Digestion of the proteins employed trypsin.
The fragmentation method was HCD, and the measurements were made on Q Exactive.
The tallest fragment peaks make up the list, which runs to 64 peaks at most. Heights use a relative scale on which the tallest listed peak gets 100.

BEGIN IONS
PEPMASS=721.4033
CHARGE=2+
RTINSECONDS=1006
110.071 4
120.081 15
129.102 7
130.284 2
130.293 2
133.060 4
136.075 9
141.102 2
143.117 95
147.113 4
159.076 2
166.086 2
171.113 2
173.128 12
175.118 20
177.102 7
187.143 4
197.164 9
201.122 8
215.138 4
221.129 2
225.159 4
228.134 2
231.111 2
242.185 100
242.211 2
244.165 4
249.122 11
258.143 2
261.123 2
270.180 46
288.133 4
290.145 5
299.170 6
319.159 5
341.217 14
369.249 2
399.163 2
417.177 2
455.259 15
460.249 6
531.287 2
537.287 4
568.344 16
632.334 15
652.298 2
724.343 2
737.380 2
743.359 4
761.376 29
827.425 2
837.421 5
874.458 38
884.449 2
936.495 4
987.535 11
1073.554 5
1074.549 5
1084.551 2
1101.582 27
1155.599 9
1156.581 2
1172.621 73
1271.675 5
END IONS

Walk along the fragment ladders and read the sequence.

The 2+ precursor ion, m/z 721.4033, has neutral mass 1440.792 Da.

y series, reading in from the C-terminus, initial value water plus a proton (19.018):
y1 175.118: +156.100 = R
y2 290.145: +115.027 = D
y4 460.249: +170.104 = a gap (could be A + V, or G + L/I, in either order)
y5 531.287: +71.038 = A
y6 632.334: +101.047 = T
y7 761.376: +129.042 = E
y8 874.458: +113.082 = L/I
y9 987.535: +113.077 = L/I
y10 1101.582: +114.047 = N
y11 1172.621: +71.039 = A
The gap from the last y ion to the whole peptide (MH+) is 269.18, which corresponds to a gap (could be L/I + R, in either order)

Starting from a proton (1.007), the b series reads from the N-terminus:
b1 171.113: +170.106 = L/I with the terminal +57.02
b2 270.180: +99.067 = V
b3 341.217: +71.037 = A
b4 455.259: +114.042 = N
b5 568.344: +113.085 = L/I

Putting the steps together: [Carbamidomethyl]-LVANLLETA<170.104>DR. This is not a full sequence. Mass does not tell L from I, so L stands for either.

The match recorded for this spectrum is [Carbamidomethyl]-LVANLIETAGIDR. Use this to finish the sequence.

GI weighs 170.106, for the gap of 170.104.
Total: 1440.794 Da calculated, 1440.792 Da from the precursor.

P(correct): 0.85
Annotated peaks: a1 143.117; b1 171.113; y1 175.118; NL internal 228.134; a2 242.185; b2 270.180; y2 290.145; ANL internal 299.170; b3 341.217; b4 455.259; y4 460.249; y5 531.287; b5 568.344; y6 632.334; y7-H2O 743.359; y7 761.376; y8 874.458; y9 987.535; y10-NH3 1084.551; y10 1101.582; y11-NH3 1155.599; y11 1172.621